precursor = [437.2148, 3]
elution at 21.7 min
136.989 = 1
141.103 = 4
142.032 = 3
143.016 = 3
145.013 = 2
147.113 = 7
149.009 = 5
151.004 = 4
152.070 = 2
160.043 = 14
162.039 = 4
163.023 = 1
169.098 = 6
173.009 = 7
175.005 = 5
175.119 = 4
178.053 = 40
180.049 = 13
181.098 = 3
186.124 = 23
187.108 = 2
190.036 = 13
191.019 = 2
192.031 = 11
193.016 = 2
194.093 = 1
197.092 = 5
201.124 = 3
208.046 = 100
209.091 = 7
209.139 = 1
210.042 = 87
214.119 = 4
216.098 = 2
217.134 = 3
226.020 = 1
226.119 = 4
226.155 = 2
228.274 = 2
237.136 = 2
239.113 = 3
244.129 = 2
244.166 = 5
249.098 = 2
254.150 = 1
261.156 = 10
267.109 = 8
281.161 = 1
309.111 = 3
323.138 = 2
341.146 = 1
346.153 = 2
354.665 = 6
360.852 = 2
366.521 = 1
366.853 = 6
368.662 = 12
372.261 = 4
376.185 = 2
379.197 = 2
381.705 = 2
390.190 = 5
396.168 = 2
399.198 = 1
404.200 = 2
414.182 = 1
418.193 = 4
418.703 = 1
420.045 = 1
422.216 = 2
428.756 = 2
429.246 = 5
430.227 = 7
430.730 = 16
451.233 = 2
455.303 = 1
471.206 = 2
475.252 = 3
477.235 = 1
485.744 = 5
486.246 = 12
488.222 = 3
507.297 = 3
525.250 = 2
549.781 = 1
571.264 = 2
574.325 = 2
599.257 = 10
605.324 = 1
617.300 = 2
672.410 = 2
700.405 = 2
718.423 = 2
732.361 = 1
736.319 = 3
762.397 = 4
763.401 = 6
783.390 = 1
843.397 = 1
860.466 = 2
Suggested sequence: HEFGQHVVDNK 90%
Formula: C57H84N18O18
Monoisotopic mass: 1308.6211 Da
Explained intensity: 13%
Observed mass: 1308.623 Da
Interpreted peaks: 147.113 [y1] | 261.156 [y2] | 376.185 [y3] | 475.252 [y4] | 574.325 [y5] | 267.109 [b2] | 414.182 [b3] | 471.206 [b4] | 599.257 [b5] | 736.319 [b6] | 368.662 [b6^2] | 418.193 [b7^2] | 525.250 [b9^2] | 244.129 [y2-NH3] | 249.098 [b2-H2O] | 396.168 [b3-H2O] | 239.113 [a2] | 571.264 [a5]

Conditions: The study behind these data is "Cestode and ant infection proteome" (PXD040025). Organism of origin: Temnothorax nylanderi. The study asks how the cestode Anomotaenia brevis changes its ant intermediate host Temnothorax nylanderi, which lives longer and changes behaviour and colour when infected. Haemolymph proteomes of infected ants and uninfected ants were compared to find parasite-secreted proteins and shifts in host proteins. The proteins underwent trypsin digestion. The instrument in this experiment was Q Exactive HF; ions were fragmented by HCD.